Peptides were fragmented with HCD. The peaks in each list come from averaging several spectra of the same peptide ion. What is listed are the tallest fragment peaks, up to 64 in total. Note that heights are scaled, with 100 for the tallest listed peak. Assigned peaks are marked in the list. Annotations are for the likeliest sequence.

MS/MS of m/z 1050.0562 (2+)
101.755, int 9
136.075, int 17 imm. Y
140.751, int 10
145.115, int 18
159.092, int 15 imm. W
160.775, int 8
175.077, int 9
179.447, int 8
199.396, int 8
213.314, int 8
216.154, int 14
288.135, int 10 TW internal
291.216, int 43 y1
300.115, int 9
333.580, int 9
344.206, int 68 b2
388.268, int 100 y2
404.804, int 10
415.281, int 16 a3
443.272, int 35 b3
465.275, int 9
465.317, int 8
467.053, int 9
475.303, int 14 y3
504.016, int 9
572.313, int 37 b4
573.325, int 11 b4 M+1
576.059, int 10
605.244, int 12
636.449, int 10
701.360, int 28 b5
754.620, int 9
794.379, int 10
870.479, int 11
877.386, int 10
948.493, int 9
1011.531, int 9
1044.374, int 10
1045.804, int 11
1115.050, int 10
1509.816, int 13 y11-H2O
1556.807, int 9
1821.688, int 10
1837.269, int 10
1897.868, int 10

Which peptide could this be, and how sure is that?
  (itraq4)-AQVEEFYVITWNSPK(itraq4) - secure

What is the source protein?
Photosystem I reaction center subunit II-1, chloroplastic (psaD1, Q9S7H1), residues 92 to 106; number of other genes with the same peptide: 1.

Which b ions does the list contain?
b2, b3, b4 and b5.